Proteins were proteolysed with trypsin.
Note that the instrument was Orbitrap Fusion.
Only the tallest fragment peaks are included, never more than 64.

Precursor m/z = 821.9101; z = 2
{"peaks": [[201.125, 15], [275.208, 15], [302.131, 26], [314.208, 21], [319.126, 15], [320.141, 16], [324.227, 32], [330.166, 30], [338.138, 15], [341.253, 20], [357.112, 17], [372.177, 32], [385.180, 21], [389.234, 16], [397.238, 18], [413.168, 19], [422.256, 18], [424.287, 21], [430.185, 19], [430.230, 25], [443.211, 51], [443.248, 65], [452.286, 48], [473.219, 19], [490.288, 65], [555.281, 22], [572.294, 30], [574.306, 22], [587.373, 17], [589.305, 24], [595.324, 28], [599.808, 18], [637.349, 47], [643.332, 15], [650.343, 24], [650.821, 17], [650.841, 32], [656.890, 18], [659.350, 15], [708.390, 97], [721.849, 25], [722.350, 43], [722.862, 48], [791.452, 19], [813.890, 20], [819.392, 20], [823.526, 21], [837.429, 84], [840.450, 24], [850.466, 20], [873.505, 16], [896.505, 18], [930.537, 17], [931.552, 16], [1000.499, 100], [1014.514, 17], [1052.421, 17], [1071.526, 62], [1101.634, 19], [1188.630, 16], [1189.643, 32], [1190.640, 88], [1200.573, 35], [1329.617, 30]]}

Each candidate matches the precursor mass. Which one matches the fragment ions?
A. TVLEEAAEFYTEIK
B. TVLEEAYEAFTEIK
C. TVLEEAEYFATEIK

Pick B, TVLEEAYEAFTEIK. Count the b and y ions that match: 12 for A, 15 for B and 13 for C.

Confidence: 99%
Peak assignments:
ion	m/z
b2	201.125
b3	314.208
int LEE	372.177
y3	389.234
int LEEA	443.211
b4	443.248
y4	490.288
b5	572.294
y5	637.349
b6	643.332
y6	708.390
y12 2+	721.849
y12 2+ isotope	722.350
y7	837.429
y8	1000.499
y9	1071.526
y10	1200.573
y11	1329.617